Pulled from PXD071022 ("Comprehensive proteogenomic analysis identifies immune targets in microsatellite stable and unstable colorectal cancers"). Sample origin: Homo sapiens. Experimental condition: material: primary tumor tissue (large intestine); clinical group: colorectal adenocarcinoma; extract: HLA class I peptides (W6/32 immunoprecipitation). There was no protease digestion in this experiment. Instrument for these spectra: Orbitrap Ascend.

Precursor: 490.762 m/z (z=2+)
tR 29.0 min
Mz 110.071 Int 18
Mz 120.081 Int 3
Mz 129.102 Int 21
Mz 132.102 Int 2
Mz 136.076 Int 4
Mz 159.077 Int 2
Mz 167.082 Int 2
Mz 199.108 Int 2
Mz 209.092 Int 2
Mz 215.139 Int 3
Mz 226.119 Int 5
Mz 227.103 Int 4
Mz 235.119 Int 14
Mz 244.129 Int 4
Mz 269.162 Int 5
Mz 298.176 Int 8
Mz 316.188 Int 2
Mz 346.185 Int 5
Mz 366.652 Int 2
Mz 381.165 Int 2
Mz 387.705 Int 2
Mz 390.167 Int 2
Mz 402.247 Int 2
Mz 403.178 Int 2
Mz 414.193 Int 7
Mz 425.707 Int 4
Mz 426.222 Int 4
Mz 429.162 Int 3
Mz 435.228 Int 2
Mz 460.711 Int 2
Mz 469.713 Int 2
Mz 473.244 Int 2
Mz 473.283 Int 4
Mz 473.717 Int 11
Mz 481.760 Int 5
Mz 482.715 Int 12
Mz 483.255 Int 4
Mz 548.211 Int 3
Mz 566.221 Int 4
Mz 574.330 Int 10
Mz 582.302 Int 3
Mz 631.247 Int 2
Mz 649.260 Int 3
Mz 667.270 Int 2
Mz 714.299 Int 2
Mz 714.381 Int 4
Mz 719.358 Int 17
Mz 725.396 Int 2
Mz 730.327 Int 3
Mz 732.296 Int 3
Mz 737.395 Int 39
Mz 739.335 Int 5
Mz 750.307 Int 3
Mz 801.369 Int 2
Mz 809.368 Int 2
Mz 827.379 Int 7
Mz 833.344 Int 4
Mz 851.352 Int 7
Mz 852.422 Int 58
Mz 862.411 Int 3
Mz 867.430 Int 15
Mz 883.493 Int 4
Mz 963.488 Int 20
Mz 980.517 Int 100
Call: KDYTANRL
Est. probability: 99%
Not ruled out: -
PTMs: none
Formula: C42H69N13O14
Calculated monoisotopic mass: 979.5087 Da
Cleavages seen: 6 of 7
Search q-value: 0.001
Organism: Homo sapiens
Precursor neutral mass: 979.509 Da
Residues whose order the peaks leave open: N6-R7
Explained peaks:
132.102  y1
402.247  y3
473.283  y4
574.330  y5
737.395  y6
852.422  y7
244.129  b2
226.119  b2-H2O
227.103  b2-NH3
390.167  b3-NH3
481.760  parent-H2O²⁺
980.517  parent
136.076  imm(Y)